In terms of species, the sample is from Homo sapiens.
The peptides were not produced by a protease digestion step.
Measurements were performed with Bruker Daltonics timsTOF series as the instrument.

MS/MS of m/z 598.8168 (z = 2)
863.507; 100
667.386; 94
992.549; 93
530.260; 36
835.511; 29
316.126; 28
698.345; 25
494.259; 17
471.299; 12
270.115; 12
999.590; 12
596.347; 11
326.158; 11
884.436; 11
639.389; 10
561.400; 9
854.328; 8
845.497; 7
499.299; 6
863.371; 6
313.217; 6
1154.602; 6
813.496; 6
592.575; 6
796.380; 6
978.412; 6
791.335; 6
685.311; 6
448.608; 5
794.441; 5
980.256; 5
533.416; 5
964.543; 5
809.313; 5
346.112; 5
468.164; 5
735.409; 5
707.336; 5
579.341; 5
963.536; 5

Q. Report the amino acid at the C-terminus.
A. Tryptophan, written W.

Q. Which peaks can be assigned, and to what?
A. 530.260 (y4), 698.345 (y6 +PA), 313.217 (b3 +KLA), 499.299 (b4 +W), 596.347 (b5 +P), 667.386 (b6 +A), 863.507 (b8 +PV), 992.549 (b9 +E), 316.126 (y2-H2O), 845.497 (b8-H2O), 471.299 (a4), 639.389 (a6), 835.511 (a8), 964.543 (a9), 494.259 (internal PAPVE)

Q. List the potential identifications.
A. KLAWPAPVEW
Confidence in the match: 99%

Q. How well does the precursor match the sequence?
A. The theoretical value, m/z 598.8268, yields a relative error of -16.6 ppm.

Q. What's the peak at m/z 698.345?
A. m/z 698.345 is y6: the last 6 residues (PAPVEW), charge 1+.